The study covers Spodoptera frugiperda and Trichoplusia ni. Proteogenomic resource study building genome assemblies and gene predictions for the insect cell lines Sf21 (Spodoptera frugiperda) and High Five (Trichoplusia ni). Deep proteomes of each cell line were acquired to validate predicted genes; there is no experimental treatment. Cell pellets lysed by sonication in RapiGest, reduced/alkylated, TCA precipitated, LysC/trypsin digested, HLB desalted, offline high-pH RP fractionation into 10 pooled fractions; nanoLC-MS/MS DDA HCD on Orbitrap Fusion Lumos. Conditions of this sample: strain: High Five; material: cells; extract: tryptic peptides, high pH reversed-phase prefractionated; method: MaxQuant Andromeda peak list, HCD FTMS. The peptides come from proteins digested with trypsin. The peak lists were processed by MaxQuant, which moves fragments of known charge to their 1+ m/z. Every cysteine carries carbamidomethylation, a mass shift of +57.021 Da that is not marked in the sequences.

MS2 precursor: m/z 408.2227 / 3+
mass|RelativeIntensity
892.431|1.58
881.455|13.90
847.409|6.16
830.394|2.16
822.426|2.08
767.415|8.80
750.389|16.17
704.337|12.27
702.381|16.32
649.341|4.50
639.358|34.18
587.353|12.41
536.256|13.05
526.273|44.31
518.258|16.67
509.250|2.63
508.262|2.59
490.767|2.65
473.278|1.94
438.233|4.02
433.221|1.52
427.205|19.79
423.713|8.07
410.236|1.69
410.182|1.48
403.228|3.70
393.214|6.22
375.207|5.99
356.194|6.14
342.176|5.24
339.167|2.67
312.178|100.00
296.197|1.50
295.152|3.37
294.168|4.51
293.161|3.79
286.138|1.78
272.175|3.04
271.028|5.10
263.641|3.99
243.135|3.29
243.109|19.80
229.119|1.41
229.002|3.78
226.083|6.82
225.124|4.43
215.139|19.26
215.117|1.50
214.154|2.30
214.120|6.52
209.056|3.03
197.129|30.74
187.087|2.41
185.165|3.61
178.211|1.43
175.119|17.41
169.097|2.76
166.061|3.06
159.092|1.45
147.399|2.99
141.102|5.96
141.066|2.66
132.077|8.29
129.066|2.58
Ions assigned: 175.119 [y1], 312.178 [y2], 427.205 [y3], 526.273 [y4], 263.641 [y4²⁺], 639.358 [y5], 767.415 [y6], 881.455 [y7], 490.767 [y8²⁺], 243.135 [b2], 294.168 [y2-H2O], 295.152 [y2-NH3], 410.182 [y3-NH3], 508.262 [y4-H2O], 509.250 [y4-NH3], 750.389 [y6-NH3], 225.124 [b2-H2O], 438.233 [b4-H2O], 215.139 [a2], 214.120 [int VN], 243.109 [int NQ], 342.176 [int VNQ], 356.194 [int NQI]
ID: ELVNQIVN(+0.98)HR
Reliability: almost certain
Competing matches: nothing close
Modifications: deamidation on N8; Chemical formula: C52H87N17O17; Theoretical neutral mass: 1221.6466 Da; Matched intensity: 61%; Bond coverage: 8 of 9; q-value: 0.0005; Observed mass: 1221.646 Da; Order taken from the database: E1-L2